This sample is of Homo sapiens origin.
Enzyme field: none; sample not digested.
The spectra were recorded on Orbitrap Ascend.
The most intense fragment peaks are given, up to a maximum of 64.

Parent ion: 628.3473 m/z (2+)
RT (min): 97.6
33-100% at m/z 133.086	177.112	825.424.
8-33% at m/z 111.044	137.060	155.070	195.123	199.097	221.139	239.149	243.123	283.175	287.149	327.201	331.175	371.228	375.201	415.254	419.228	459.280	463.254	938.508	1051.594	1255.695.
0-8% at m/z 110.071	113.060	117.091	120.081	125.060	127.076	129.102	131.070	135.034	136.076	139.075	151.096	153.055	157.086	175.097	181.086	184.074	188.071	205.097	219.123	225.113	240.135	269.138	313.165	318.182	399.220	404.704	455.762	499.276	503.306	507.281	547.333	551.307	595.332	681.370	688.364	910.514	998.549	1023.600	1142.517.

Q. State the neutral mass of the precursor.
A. Taking the proton mass 1.00728 off the m/z and then multiplying by 2 gives 1254.680 Da.

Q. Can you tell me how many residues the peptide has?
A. A total of 10 residues.

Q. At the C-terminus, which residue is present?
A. W = tryptophan.

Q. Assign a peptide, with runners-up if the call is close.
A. KEYGPIHILW
Est. probability: 0.99
Other contenders: none close

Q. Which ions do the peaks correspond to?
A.
* 110.07 = immonium H
* 136.08 = immonium Y
* 205.10 = y1
* 240.14 = b2-H2O
* 318.18 = y2
* 404.70 = b7-NH3^2
* 688.36 = b6
* 825.42 = b7
* 910.51 = a8
* 938.51 = b8
* 998.55 = y8
* 1023.60 = a9
* 1051.59 = b9

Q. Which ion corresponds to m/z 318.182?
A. That peak, m/z 318.182, is y2: the last 2 residues (LW), charge 1+.

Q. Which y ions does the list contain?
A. y1, y2 and y8.